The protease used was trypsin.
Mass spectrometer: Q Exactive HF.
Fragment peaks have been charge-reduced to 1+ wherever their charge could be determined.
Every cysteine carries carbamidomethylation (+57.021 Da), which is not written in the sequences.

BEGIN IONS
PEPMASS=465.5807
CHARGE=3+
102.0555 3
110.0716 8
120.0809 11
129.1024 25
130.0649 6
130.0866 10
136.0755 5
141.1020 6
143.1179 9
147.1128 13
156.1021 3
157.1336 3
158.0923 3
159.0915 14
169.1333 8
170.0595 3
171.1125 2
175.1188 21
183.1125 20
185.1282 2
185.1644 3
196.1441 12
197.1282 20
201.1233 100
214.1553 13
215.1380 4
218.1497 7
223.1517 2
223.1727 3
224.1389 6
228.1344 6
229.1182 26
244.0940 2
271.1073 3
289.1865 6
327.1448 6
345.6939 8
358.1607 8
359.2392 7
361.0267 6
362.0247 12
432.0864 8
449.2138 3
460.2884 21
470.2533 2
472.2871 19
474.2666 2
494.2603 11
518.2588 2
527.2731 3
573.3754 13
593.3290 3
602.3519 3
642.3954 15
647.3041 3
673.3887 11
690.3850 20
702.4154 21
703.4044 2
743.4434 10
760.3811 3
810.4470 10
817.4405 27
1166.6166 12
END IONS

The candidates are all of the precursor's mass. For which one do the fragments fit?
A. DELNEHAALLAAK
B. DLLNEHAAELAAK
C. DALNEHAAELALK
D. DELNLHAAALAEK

Answer: B

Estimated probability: 0.99
Peak identities: {"102.0555": "imm E", "110.0716": "imm H", "129.1024": "y1-H2O", "130.0866": "y1-NH3", "147.1128": "y1", "201.1233": "a2", "218.1497": "y2", "229.1182": "b2", "289.1865": "y3", "470.2533": "y9 2+", "527.2731": "y10 2+", "602.3519": "y6", "673.3887": "y7", "810.4470": "y8", "1166.6166": "y11"}